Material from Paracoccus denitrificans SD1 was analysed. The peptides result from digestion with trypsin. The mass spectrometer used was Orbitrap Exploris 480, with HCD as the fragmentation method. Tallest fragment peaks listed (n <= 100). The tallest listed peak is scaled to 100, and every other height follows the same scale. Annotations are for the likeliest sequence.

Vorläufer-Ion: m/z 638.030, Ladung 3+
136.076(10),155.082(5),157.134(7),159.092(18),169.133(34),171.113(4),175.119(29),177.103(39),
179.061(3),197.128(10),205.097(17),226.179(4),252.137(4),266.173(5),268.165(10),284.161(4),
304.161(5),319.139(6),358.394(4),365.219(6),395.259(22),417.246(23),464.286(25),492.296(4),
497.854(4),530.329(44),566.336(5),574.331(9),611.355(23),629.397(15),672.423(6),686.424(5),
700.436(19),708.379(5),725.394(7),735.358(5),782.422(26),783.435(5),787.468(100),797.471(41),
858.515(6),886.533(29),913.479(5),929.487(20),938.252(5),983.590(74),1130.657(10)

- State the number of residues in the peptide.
  It has 18 residues.

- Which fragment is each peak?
  - 175.119: y1 +R
- 304.161: y2 +E
- 417.246: y3 +L
- 530.329: y4 +I
- 629.397: y5 +V
- 700.436: y6 +A
- 787.468: y7 +S
- 886.533: y8 +V
- 983.590: y9 +P
- 492.296: y9^2
- 1130.657: y10 +F
- 797.471: y15^2
- 205.097: b2 +GF
- 319.139: b3 +N
- 782.422: b8
- 929.487: b9 +F
- 177.103: a2
- 155.082: internal PG
- 169.133: internal PV-28
- 171.113: internal GL
- 197.128: internal PV
- 252.137: internal PPG
- 268.165: internal PGL
- 284.161: internal PVS
- 365.219: internal PPGL
- 464.286: internal PPGLV
- 611.355: internal PPGLVF

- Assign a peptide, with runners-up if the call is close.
  #1 GFNPPGLVFPVSAVILER (very high, 99%)

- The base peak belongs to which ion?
  The ion observed at m/z 787.468 is y7. It represents the last 7 residues (SAVILER), charge 1+.